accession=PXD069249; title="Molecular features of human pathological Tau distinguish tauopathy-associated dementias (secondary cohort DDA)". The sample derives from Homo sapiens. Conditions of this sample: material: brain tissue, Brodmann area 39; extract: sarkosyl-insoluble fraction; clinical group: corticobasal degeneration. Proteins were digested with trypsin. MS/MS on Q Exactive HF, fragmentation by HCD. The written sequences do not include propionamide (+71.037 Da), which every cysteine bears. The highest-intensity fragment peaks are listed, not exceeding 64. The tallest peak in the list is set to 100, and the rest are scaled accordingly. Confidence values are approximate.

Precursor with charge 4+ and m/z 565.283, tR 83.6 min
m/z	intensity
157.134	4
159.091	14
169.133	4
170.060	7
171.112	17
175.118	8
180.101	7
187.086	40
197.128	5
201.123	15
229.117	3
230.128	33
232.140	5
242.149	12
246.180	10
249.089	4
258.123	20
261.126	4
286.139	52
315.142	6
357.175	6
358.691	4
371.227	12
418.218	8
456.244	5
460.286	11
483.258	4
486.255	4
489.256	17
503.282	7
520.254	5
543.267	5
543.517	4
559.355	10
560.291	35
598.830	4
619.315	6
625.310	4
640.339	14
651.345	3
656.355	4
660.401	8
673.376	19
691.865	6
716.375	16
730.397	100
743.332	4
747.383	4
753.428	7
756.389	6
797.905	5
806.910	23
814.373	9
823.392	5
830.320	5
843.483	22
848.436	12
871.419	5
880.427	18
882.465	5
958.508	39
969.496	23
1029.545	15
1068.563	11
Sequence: AWGAIM[Oxidation]TEADKVSELHQEVK 99%
Explained intensity: 30%
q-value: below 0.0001
From protein: Protein kinase C and casein kinase substrate in neurons protein 1 (PACSIN1, Q9BY11)
Residues: 83-102
Organism: Homo sapiens
Order not shown by the fragments: A1-W2, A4-I5, A9-D10, Q17-E18, V19-K20
Ion assignments: 246.180 [y2], 503.282 [y4], 640.339 [y5], 753.428 [y6], 882.465 [y7], 969.496 [y8], 1068.563 [y9], 598.830 [y10^2+], 691.865 [y12^2+], 756.389 [y13^2+], 806.910 [y14^2+], 880.427 [y15^2+], 258.123 [b2], 315.142 [b3], 486.255 [y4-NH3], 747.383 [y13-H2O^2+], 797.905 [y14-H2O^2+], 871.419 [y15-H2O^2+], 230.128 [a2], 242.149 [int(GAI)], 357.175 [int(QEV)], 159.091 [imm. W]
Another precursor seems to contribute: VADIGLAAWGR (2+), giving 171.112 [b2], 175.118 [y1], 232.140 [y2], 286.139 [b3], 418.218 [y3], 456.244 [b5], 489.256 [y4], 560.291 [y5], 673.376 [y6], 730.397 [y7], 843.483 [y8], 958.508 [y9], 1029.545 [y10]